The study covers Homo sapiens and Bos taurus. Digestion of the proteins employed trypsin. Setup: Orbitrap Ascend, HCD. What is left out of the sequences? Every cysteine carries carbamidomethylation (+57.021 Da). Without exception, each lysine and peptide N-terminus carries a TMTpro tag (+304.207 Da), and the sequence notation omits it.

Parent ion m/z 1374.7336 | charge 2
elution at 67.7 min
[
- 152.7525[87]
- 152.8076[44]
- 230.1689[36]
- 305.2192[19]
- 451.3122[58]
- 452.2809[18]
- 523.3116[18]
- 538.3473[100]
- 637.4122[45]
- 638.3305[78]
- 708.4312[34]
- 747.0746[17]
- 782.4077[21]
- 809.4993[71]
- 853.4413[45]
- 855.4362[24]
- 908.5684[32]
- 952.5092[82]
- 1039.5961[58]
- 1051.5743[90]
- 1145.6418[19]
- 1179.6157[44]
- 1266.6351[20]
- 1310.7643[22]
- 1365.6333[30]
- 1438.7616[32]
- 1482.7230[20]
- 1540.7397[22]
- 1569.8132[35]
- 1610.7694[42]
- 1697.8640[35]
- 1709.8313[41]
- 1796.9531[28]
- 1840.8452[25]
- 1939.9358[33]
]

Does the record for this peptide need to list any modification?
Nope.

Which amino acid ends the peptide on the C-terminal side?
K = lysine.

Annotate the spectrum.
451.3122 = y1 +K; 538.3473 = y2 +S; 637.4122 = y3 +V; 809.4993 = y5 +TA; 908.5684 = y6 +V; 1039.5961 = y7 +M; 1310.7643 = y10 +TAV; 1569.8132 = y13 +SGD; 1697.8640 = y14 +Q; 1796.9531 = y15 +V; 452.2809 = b1 +F; 523.3116 = b2 +A; 638.3305 = b3 +D; 782.4077 = b5 +GS; 853.4413 = b6 +A; 952.5092 = b7 +V; 1051.5743 = b8 +V; 1179.6157 = b9 +Q; 1266.6351 = b10 +S; 1610.7694 = b14; 1709.8313 = b15 +V; 1939.9358 = b17 +MV

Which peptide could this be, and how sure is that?
1. FADGSAVVQSGDTAVMVTAVSK, 0.99

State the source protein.
Polyribonucleotide nucleotidyltransferase 1, mitochondrial (PNPT1, Q8TCS8, Homo sapiens), residues 66 to 87 (shared; other genes: 1).